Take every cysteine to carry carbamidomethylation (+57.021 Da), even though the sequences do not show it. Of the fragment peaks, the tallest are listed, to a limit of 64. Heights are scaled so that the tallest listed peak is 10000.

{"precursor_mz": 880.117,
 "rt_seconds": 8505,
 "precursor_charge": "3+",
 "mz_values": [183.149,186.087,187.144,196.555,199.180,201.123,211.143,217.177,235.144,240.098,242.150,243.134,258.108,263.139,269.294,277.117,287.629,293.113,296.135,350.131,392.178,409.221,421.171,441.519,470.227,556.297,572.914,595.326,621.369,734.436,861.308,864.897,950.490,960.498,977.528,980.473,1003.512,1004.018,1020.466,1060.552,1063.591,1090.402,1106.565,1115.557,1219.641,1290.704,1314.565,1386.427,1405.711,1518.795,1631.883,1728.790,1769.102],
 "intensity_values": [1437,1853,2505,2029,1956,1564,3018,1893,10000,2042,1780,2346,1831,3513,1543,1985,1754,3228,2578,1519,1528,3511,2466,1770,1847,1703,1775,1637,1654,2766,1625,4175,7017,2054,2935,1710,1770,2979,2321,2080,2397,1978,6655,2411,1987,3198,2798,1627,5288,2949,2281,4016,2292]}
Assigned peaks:
y7 734.436
y9 977.528
y10 1106.565
y11 1219.641
y12 1290.704
y13 1405.711
y14 1518.795
y15 1631.883
y19++ 1003.512
b2 263.139
b3 392.178
y9-NH3 960.498
y21-NH3++ 1115.557
a2 235.144
int. YEQ 421.171
y19++ M+1 1004.018
Leading candidate: VYEQLSGTEILDAIENETSGTLKK
Est. probability: 0.90
PTMs: none
Chemical formula: C114H188N28O43
Theoretical neutral mass: 2637.3385 Da
Matched intensity: 39%
Order not fixed by the main ion series: V1-Y2, Q4-L5, S6-E9, N16-E17, T18-K24

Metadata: Taxon: Sparus aurata. Sample details: material: liver; trial: overcrowding; time: 54 days. Protease: trypsin. Spectra from Q Exactive.